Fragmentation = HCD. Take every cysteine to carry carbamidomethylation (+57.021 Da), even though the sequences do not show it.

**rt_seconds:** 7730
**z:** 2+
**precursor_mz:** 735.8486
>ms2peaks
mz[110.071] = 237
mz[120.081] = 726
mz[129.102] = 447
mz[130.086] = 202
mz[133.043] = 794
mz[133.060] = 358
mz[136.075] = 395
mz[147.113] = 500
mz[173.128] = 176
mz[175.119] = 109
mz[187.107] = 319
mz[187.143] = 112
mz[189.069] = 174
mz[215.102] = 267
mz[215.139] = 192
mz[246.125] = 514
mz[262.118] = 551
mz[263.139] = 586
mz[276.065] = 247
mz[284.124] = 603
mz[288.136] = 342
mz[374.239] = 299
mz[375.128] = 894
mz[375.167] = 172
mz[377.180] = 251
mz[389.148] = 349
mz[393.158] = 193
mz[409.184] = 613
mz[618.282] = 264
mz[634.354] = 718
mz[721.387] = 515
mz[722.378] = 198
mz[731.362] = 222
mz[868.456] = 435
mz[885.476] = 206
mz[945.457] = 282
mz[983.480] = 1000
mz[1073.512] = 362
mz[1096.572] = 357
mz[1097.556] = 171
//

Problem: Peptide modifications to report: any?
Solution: No.

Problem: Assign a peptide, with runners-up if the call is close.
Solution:
* VDCIDFSPYNIK: very high

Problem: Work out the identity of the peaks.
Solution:
120.081 F immonium
129.102 y1-H2O+
130.086 y1-NH3+
133.043 C(cam) immonium
136.075 Y immonium
147.113 y1+
187.107 a2+
215.102 b2+
276.065 internal DC
374.239 y3+
375.128 b3+
375.167 internal PYN
389.148 internal DCI
634.354 y5+
721.387 y6+
868.456 y7+
983.480 y8+
1096.572 y9+

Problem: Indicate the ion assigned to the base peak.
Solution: Peak m/z 983.480 -> y8+: the last 8 residues (DFSPYNIK), charge 1+.

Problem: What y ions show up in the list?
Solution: y1, y3, y5, y6, y7, y8 and y9.

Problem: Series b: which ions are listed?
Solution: b2 and b3.

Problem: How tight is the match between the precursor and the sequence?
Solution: The calculated m/z is 735.8503, so the error is -2.3 ppm.